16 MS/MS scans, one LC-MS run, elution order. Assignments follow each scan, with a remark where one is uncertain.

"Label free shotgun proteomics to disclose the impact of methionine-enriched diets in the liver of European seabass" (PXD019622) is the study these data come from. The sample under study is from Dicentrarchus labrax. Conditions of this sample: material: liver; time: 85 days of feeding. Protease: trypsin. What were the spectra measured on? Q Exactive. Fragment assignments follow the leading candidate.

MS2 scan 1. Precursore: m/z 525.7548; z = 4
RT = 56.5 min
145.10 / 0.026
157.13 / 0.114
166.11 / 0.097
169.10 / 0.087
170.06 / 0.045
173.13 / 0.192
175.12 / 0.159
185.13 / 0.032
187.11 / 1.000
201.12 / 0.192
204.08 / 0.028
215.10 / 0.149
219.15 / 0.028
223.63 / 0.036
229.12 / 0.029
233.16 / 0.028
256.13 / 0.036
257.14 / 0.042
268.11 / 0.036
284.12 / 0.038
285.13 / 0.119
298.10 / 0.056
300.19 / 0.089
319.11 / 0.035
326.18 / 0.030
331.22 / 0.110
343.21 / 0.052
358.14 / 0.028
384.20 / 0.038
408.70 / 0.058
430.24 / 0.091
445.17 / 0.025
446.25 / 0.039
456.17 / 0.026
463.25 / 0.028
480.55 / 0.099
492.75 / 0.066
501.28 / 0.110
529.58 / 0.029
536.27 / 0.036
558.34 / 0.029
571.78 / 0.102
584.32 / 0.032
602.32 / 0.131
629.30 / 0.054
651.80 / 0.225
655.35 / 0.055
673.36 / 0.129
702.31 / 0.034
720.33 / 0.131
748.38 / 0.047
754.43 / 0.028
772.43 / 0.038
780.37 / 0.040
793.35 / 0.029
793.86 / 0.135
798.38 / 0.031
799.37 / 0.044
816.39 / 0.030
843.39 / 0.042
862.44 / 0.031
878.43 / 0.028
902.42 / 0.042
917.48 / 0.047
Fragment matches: none
Candidate sequences: no confident match

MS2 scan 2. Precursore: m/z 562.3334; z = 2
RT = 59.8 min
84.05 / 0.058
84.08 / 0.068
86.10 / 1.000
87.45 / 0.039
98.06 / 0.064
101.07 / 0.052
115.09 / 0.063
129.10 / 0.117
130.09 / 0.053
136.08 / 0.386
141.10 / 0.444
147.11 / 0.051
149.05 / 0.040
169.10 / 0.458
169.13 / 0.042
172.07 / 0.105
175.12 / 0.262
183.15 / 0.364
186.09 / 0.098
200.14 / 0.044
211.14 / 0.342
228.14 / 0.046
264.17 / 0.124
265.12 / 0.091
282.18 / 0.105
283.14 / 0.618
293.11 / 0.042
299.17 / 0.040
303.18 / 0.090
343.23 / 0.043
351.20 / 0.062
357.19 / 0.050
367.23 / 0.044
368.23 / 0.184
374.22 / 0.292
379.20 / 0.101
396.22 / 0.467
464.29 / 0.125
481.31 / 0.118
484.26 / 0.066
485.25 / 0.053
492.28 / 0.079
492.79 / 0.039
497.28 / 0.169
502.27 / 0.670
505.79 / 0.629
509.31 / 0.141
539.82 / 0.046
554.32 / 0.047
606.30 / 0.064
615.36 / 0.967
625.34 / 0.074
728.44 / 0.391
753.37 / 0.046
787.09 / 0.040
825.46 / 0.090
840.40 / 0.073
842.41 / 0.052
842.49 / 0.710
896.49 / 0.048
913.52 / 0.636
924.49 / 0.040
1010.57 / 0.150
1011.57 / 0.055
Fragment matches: none
Candidate sequences: unknown

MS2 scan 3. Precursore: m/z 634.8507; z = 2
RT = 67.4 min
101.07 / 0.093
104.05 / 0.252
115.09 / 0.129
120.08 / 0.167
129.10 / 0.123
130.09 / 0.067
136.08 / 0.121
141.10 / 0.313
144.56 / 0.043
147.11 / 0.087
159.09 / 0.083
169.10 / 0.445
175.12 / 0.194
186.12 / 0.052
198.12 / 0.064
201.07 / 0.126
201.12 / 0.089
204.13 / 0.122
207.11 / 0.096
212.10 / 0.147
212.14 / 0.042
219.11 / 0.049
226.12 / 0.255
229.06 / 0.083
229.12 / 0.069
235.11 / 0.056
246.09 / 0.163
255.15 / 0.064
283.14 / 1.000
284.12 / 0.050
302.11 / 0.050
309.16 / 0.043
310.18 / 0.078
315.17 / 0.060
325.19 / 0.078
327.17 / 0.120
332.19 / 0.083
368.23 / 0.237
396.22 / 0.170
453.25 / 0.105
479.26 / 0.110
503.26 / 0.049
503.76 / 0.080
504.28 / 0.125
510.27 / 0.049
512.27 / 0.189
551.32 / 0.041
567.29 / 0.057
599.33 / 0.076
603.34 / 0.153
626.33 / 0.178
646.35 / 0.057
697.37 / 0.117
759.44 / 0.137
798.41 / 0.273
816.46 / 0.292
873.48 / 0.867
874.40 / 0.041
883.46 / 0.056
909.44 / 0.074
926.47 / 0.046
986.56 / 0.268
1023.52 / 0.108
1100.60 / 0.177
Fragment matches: none
Candidate sequences: no reliable match
Seems to contain ions of: MNPQTAFFQGK [z=2] - y1 147.11, y2 204.13, b2 246.09, y3 332.19, y4 479.26, y5 626.33, y6 697.37, y7 798.41, y8 926.47, y9 1023.52

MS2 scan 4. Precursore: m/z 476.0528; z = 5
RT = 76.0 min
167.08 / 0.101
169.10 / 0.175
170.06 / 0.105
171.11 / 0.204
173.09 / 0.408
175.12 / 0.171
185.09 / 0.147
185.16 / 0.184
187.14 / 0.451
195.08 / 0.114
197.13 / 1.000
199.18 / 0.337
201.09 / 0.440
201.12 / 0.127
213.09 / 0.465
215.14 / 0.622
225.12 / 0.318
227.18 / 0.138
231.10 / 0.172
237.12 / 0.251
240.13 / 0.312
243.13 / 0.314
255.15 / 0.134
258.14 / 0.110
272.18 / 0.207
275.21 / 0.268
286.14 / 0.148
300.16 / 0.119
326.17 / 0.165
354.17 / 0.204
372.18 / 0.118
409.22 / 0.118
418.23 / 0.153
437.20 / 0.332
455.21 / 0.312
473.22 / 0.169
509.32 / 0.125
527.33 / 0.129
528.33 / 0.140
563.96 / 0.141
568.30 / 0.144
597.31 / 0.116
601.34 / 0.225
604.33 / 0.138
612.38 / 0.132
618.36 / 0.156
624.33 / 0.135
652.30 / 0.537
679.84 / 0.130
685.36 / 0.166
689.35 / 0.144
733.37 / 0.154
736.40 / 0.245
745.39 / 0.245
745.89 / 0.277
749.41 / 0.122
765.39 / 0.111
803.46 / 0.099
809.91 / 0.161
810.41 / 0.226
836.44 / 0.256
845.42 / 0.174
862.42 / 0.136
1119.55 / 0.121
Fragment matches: none
Candidate sequences: unassigned

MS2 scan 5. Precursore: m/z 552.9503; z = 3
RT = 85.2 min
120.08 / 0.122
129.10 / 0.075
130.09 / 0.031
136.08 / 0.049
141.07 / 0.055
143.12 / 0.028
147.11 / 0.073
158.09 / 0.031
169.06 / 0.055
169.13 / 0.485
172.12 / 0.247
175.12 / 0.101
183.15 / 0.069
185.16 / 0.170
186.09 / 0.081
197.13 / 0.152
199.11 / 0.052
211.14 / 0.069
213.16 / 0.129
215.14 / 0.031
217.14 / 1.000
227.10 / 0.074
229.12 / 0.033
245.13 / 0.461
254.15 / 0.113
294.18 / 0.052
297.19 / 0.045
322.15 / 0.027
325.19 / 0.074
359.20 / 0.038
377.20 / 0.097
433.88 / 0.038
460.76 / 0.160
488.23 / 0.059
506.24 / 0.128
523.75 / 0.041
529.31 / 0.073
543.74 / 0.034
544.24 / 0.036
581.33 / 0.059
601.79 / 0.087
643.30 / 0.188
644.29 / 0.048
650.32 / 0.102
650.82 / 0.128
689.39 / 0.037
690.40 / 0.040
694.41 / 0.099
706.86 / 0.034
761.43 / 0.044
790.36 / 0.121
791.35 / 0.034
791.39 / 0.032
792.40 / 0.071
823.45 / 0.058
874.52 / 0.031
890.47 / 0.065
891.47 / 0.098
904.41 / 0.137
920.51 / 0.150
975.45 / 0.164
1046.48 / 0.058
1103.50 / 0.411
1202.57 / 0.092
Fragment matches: none
Candidate sequences: no reliable match

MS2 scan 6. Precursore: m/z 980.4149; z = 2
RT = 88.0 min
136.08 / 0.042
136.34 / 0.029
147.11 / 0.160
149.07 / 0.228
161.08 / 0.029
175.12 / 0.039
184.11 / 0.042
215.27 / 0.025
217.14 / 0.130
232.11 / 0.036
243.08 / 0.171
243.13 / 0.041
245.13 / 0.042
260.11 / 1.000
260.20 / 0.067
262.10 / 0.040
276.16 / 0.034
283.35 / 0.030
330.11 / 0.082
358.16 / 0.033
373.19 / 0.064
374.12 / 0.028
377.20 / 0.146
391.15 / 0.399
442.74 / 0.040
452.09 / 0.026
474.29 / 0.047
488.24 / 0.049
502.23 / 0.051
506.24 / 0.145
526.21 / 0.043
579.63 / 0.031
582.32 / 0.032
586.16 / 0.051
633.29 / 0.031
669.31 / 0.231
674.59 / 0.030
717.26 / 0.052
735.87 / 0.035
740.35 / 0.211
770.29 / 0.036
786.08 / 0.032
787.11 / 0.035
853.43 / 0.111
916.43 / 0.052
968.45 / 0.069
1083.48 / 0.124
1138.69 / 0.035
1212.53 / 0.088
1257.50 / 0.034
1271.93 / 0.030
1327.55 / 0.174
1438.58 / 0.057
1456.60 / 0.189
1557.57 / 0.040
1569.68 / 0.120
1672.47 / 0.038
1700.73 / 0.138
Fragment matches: none
Candidate sequences: none found

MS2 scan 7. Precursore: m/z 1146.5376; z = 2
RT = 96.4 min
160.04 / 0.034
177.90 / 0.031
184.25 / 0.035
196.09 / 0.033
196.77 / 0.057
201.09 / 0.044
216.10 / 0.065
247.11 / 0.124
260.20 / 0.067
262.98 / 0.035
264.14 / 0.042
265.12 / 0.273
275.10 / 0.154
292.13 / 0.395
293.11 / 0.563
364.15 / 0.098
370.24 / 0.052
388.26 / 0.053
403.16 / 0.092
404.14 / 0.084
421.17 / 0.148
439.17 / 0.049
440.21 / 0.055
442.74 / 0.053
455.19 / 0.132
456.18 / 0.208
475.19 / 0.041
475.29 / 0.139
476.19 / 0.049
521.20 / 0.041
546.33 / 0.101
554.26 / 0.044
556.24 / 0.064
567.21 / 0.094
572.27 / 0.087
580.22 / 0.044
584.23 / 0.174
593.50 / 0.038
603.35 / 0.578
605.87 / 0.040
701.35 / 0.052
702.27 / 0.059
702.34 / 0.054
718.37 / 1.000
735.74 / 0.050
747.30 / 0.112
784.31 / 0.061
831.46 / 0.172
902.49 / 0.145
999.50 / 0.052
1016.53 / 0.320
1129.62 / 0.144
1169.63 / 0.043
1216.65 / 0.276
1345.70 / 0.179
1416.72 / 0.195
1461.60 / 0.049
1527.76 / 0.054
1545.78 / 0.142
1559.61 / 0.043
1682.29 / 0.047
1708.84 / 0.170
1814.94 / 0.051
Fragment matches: none
Candidate sequences: none found

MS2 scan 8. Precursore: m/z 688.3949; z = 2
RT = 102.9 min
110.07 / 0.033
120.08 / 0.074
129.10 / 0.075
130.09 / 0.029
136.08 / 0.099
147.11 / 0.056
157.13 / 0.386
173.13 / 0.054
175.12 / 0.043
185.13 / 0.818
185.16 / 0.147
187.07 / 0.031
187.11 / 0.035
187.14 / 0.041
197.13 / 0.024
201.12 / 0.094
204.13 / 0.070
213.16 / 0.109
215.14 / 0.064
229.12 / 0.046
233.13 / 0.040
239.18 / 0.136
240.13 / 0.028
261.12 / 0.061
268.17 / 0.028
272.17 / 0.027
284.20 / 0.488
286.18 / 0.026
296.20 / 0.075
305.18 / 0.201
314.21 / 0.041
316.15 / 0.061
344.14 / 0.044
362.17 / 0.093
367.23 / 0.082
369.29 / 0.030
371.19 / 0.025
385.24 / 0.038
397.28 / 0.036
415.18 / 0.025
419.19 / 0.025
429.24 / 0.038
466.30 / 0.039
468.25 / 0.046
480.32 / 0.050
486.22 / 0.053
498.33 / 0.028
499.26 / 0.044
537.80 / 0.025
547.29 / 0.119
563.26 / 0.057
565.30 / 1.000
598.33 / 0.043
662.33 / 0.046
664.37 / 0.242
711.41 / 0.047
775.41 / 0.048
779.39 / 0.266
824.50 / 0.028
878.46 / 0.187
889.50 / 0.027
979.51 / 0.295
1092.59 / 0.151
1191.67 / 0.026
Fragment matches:
mz,ion
175.12,y1
779.39,y8
878.46,y9
1191.67,y12
185.13,b2
385.24,b4
498.33,b5
367.23,b4-H2O
480.32,b5-H2O
157.13,a2
296.20,LLS-H2O internal
314.21,LLS internal
Candidate sequences:
1. ALLSLVSTKGSGSR | 0.40
2. none of these | 0.60

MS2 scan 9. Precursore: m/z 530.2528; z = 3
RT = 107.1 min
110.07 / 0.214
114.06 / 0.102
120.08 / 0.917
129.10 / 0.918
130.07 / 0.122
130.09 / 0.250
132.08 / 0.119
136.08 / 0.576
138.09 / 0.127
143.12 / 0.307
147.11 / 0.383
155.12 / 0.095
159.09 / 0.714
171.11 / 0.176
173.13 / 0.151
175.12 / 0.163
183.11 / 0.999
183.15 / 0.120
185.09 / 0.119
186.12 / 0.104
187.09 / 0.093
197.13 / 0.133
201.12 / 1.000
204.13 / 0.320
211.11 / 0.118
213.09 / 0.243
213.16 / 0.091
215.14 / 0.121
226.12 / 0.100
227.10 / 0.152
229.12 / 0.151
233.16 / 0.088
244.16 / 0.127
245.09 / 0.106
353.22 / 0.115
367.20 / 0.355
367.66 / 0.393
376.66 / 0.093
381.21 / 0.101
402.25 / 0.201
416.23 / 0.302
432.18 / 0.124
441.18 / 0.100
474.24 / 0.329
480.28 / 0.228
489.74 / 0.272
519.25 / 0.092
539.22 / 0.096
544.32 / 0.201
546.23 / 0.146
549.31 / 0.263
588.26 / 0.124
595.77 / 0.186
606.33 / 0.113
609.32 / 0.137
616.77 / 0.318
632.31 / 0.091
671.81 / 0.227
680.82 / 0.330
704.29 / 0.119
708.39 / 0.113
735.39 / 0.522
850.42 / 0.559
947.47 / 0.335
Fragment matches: none
Candidate sequences: no reliable match

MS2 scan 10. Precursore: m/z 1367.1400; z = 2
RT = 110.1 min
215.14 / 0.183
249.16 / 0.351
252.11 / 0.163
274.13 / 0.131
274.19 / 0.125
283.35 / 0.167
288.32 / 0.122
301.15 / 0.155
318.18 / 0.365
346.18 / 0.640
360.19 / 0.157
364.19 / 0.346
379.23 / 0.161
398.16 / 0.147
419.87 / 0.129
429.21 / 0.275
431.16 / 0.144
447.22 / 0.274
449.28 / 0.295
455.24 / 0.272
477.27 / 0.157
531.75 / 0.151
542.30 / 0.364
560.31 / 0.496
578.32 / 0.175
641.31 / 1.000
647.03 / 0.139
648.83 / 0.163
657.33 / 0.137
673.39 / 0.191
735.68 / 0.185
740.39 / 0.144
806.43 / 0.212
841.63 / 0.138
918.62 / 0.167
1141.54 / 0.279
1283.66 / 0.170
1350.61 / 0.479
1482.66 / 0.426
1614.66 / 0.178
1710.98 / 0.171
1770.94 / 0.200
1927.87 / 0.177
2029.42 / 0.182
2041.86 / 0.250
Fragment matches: none
Candidate sequences: no reliable match

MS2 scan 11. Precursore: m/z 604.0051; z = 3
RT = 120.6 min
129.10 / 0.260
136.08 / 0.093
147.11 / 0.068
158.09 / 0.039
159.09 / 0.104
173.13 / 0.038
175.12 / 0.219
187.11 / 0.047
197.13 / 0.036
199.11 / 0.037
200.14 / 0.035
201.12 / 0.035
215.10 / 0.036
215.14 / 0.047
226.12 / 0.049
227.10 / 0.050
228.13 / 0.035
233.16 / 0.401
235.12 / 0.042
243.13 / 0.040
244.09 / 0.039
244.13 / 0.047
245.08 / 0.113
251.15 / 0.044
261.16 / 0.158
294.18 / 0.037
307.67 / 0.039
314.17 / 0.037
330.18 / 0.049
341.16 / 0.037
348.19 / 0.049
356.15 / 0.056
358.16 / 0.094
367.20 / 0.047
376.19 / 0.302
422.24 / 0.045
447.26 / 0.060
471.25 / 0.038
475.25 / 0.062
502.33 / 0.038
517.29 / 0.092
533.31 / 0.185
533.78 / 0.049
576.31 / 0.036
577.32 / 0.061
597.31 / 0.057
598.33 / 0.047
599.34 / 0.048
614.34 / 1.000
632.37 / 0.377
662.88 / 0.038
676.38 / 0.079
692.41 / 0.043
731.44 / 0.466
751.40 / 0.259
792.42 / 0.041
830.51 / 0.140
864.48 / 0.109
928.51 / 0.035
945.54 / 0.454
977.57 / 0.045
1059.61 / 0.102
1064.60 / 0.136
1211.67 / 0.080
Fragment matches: none
Candidate sequences: unidentified
Seems to contain ions of: FLDVVVSALSR [z=2] - y1 175.12, b2 261.16, b3 376.19, b4 475.25, y5 533.31, y6 632.37, y7 731.44, y8 830.51, y9 945.54

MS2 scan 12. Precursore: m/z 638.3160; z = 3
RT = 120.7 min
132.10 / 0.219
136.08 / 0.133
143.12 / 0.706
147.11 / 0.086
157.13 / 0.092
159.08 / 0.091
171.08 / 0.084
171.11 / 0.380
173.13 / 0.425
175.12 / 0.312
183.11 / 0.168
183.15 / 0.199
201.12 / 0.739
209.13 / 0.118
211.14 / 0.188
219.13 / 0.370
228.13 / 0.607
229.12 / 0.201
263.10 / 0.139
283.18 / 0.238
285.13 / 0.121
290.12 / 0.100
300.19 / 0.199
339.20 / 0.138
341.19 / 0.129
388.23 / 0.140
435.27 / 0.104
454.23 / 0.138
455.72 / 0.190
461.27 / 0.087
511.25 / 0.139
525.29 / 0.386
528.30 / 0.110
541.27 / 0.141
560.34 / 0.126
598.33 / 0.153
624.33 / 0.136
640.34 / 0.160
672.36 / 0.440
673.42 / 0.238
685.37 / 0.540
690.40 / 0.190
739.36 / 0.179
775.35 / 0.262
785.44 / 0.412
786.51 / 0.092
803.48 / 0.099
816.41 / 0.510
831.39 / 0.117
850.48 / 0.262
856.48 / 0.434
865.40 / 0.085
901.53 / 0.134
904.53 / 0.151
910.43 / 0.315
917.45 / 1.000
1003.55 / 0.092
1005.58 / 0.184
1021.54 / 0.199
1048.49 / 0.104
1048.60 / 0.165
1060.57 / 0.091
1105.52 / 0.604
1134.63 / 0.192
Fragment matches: none
Candidate sequences: unknown

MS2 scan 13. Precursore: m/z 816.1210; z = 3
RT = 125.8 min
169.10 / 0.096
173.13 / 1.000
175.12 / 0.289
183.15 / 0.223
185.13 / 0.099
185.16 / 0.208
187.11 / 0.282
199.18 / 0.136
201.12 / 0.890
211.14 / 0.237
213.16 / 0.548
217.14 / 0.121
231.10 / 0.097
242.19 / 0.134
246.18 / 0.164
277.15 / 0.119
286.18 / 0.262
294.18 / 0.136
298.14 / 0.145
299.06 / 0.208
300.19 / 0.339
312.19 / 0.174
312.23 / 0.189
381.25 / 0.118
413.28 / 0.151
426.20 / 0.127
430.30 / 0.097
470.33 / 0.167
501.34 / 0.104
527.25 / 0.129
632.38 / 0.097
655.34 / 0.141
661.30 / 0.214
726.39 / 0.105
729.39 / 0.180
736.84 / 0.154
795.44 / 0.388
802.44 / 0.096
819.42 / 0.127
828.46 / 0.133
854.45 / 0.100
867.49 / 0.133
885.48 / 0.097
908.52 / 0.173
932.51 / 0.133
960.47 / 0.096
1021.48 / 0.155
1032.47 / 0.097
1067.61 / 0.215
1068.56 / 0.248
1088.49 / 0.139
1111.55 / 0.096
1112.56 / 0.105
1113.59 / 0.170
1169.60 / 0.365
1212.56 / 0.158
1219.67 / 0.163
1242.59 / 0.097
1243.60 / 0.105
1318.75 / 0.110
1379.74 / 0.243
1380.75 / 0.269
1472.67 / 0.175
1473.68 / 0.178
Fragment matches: none
Candidate sequences: no reliable match

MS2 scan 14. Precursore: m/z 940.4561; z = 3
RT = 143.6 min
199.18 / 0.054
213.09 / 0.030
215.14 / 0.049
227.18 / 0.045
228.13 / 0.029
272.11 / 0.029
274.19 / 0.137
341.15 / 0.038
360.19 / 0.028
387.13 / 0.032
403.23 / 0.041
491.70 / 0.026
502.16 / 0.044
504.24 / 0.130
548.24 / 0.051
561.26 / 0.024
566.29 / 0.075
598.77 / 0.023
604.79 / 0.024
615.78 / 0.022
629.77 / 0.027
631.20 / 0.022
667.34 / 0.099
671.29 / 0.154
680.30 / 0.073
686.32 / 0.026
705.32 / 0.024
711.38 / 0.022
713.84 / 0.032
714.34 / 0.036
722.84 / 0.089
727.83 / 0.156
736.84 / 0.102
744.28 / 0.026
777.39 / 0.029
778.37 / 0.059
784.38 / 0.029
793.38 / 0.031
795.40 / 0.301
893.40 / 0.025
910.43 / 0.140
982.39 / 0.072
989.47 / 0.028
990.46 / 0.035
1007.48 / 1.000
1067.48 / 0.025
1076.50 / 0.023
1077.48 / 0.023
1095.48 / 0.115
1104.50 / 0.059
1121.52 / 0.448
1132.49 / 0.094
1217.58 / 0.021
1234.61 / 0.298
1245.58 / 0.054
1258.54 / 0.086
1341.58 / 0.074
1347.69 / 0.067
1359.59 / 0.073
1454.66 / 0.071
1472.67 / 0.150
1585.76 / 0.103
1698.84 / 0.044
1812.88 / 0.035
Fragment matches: none
Candidate sequences: none found

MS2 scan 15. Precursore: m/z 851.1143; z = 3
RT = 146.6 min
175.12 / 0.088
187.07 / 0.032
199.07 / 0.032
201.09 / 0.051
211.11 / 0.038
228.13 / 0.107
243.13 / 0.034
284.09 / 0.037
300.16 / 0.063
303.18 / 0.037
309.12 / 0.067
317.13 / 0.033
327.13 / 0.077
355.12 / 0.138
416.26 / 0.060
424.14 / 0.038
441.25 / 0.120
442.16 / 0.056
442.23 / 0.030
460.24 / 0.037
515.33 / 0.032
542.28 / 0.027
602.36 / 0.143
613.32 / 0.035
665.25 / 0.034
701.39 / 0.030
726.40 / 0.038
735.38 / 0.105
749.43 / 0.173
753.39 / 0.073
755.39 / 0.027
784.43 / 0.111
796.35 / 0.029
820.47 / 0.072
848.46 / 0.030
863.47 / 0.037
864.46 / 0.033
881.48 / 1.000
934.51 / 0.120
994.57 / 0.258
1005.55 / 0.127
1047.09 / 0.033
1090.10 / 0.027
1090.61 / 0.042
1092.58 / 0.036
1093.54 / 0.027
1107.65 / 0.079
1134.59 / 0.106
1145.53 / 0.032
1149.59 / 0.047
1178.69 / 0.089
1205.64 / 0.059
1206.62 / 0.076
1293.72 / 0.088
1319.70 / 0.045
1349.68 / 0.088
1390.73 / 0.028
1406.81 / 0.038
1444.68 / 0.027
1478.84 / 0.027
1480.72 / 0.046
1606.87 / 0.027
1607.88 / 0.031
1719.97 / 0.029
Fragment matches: none
Candidate sequences: unassigned

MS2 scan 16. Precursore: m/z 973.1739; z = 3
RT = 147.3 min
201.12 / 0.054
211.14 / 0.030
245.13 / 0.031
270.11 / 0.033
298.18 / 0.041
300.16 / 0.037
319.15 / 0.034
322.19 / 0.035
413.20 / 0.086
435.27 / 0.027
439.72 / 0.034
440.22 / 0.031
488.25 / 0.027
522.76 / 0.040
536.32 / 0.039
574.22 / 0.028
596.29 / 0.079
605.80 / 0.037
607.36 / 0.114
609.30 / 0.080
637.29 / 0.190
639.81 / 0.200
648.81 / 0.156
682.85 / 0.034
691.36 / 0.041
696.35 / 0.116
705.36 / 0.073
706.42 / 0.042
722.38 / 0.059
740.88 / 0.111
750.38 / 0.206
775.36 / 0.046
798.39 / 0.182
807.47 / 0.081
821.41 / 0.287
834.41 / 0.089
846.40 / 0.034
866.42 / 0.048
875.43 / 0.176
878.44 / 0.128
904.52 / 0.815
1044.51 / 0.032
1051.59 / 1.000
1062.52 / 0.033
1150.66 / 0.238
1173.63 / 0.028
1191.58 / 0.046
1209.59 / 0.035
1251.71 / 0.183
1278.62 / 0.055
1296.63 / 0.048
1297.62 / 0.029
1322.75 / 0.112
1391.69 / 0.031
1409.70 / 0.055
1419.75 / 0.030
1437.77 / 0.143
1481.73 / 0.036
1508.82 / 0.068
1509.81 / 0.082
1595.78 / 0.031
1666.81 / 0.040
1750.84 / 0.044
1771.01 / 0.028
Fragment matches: none
Candidate sequences: no confident match